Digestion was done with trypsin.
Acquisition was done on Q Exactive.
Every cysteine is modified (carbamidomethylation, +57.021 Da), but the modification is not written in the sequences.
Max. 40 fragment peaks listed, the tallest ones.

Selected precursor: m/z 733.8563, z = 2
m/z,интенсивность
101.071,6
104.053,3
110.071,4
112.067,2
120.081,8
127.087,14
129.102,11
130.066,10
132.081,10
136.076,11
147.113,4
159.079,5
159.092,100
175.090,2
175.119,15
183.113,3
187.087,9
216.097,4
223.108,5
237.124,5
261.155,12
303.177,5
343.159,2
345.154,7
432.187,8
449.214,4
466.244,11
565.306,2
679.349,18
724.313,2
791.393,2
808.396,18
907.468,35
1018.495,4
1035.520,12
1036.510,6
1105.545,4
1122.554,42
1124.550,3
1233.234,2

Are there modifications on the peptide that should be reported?
Modifications to report: none.

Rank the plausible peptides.
1) SAWSQVENVYQR, near certain

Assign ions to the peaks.
175.119 y1 +R, 303.177 y2 +Q, 466.244 y3 +Y, 565.306 y4 +V, 679.349 y5 +N, 808.396 y6 +E, 907.468 y7 +V, 1035.520 y8 +Q, 1122.554 y9 +S, 159.079 b2 +SA, 345.154 b3 +W, 432.187 b4 +S, 449.214 y3-17, 1018.495 y8-17, 1105.545 y9-17, 216.097 internal-SQ, 343.159 internal-VEN, 101.071 Q immonium, 136.076 Y immonium, 159.092 W immonium

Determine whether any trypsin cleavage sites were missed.
None present.

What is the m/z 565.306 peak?
For m/z 565.306, the assignment is y4: the last 4 residues (VYQR), charge 1+.